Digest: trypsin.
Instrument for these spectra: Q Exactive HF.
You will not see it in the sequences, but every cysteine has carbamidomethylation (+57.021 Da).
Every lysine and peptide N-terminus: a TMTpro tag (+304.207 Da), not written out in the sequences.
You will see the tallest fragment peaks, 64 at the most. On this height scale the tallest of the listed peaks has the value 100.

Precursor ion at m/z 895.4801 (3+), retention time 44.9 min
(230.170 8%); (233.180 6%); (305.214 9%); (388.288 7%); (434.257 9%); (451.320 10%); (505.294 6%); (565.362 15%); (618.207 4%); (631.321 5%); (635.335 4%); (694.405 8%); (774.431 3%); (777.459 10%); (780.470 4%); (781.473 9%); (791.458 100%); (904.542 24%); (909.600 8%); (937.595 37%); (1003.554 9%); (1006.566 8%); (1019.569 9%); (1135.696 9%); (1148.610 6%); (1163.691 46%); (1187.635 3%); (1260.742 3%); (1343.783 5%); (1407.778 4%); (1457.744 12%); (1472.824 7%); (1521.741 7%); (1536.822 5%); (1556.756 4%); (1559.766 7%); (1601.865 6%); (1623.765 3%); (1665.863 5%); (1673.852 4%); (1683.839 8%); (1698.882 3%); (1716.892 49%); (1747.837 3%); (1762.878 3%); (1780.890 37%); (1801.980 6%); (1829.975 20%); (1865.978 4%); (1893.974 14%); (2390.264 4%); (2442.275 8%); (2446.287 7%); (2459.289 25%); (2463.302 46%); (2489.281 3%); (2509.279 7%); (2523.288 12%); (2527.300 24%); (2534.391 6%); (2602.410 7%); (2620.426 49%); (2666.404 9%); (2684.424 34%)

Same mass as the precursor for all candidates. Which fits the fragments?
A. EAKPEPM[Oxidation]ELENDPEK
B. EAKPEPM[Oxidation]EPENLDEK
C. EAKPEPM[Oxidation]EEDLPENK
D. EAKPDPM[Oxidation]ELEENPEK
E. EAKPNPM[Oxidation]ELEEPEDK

C. Matches (b and y ions) = 11 for A, 11 for B, 19 for C, 7 for D and 5 for E.

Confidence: 0.99
Assigned peaks: 305.21 tag ion | 434.26 b1 | 451.32 y1 | 505.29 b2 | 565.36 y2 | 618.21 internal-PM[Oxidation]EED | 694.41 y3 | 774.43 y4-NH3 | 791.46 y4 | 904.54 y5 | 909.60 a3 | 937.60 b3 | 1019.57 y6 | 1135.70 a5 | 1148.61 y7 | 1163.69 b5 | 1260.74 b6 | 1343.78 b7-CH4SO | 1407.78 b7 | 1457.74 y10-CH4SO | 1472.82 b8-CH4SO | 1521.74 y10 | 1536.82 b8 | 1601.87 b9-CH4SO | 1665.86 b9 | 1683.84 y12-CH4SO | 1716.89 b10-CH4SO | 1747.84 y12 | 1762.88 b10-H2O | 1780.89 b10 | 1829.98 b11-CH4SO | 1865.98 a11 | 1893.97 b11 | 2684.42 parent